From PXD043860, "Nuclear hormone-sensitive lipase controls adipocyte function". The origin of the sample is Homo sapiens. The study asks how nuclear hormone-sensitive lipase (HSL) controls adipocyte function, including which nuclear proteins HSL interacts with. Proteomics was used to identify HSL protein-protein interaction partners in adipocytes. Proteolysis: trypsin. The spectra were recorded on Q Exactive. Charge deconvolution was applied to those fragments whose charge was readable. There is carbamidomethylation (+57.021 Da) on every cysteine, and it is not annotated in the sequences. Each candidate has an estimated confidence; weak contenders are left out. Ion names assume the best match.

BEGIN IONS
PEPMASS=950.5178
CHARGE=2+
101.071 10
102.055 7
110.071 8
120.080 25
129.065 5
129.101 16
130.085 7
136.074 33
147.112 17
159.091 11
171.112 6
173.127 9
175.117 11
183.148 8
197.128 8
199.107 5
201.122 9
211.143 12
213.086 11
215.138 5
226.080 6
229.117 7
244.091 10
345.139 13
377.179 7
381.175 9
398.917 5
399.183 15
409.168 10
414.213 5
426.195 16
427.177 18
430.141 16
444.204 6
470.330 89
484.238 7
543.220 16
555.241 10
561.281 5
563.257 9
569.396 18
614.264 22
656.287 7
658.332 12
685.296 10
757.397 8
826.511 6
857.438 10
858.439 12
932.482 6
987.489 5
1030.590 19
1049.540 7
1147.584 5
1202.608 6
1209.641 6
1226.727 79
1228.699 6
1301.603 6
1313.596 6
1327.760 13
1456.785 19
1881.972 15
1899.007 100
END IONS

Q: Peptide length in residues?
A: It contains 17 residues.

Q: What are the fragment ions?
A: y1 147.112; y4 470.330; y5 569.396; y7 826.511; y9 1030.590; y11 1226.727; y12 1327.760; y13 1456.785; b2 244.091; b3 345.139; b4 444.204; y1-18 129.101; y1-17 130.085; b2-18 226.080; b4-18 426.195; b4-17 427.177; b5-18 555.241; b6-18 656.287; b12-18 1313.596; a1 101.071; int(TP-28) 171.112; int(TV-28) 173.127; int(PL-28) 183.148; int(PV) 197.128; int(TP) 199.107; int(TV) 201.122; int(PL) 211.143; int(VE) 229.117; int(PVGFAW) 658.332; immonium E 102.055; immonium F 120.080; immonium W 159.091

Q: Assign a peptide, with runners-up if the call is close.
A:
  QDTVETPVGFAWVPLLK (prob. 99%)

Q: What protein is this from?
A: Dedicator of cytokinesis protein 11 (DOCK11, Q5JSL3), residues 748 to 764.